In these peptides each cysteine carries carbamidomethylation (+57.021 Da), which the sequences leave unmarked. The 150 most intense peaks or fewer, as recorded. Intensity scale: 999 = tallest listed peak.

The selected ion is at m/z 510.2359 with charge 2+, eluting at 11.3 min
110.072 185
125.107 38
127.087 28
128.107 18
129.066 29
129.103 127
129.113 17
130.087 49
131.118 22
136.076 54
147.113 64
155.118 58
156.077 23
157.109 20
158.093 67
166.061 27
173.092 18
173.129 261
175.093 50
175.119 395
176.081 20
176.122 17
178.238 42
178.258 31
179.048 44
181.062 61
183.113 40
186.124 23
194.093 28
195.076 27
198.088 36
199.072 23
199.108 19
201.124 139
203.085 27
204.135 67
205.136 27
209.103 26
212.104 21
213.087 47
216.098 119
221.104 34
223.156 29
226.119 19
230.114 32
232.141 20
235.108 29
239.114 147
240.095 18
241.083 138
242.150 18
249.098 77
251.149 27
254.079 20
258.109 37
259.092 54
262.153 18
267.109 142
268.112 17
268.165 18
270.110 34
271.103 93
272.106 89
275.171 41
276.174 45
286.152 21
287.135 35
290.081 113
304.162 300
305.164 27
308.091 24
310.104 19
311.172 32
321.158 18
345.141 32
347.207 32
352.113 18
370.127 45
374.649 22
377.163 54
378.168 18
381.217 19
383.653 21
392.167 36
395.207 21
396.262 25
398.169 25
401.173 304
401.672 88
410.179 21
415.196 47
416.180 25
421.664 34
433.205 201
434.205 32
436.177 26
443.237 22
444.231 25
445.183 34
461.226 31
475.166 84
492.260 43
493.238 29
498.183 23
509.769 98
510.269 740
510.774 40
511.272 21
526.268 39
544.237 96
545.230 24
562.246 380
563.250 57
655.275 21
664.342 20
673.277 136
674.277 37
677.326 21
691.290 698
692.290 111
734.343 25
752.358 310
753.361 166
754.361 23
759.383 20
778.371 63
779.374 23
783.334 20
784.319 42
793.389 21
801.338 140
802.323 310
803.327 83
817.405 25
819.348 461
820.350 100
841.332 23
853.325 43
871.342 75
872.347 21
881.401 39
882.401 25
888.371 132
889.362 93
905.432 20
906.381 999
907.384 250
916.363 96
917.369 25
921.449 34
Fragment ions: {"175.119": "y1 +R", "304.162": "y2 +E", "433.205": "y3 +E", "562.246": "y4 +E", "691.290": "y5 +E", "819.348": "y6 +Q", "410.179": "y6^2+", "906.381": "y7 +S", "201.124": "b2 +LS", "157.109": "y1-H2O", "158.093": "y1-NH3", "286.152": "y2-H2O", "287.135": "y2-NH3", "415.196": "y3-H2O", "416.180": "y3-NH3", "544.237": "y4-H2O", "673.277": "y5-H2O", "801.338": "y6-H2O", "802.323": "y6-NH3", "401.173": "y6-H2O^2+", "888.371": "y7-H2O", "889.362": "y7-NH3", "445.183": "y7-NH3^2+", "183.113": "b2-H2O", "311.172": "b3-H2O", "173.129": "a2", "198.088": "int. SQ-H2O", "216.098": "int. SQ", "230.114": "int. QE-CO", "241.083": "int. EE-H2O", "258.109": "int. QE", "259.092": "int. EE", "345.141": "int. SQE", "129.113": "imm(R)", "176.122": "y1 isotope", "305.164": "y2 isotope", "401.672": "y6-H2O^2+ isotope", "434.205": "y3 isotope", "563.250": "y4 isotope", "674.277": "y5-H2O isotope", "692.290": "y5 isotope", "803.327": "y6-NH3 isotope", "820.350": "y6 isotope", "907.384": "y7 isotope"}
Rank 1: LSQEEEER [very high, 99%]
Modifications: none
Theoretical neutral mass: 1018.4567 Da
Backbone bonds with an ion: 7 of 7
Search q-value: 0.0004
Residues the ladder does not order: none

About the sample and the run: Sample species: Moorella thermoacetica ATCC 39073. Conditions of this sample: strain: ATCC 39073. Proteins were digested with trypsin. The fragmentation method was HCD, and the measurements were made on Orbitrap Fusion Lumos.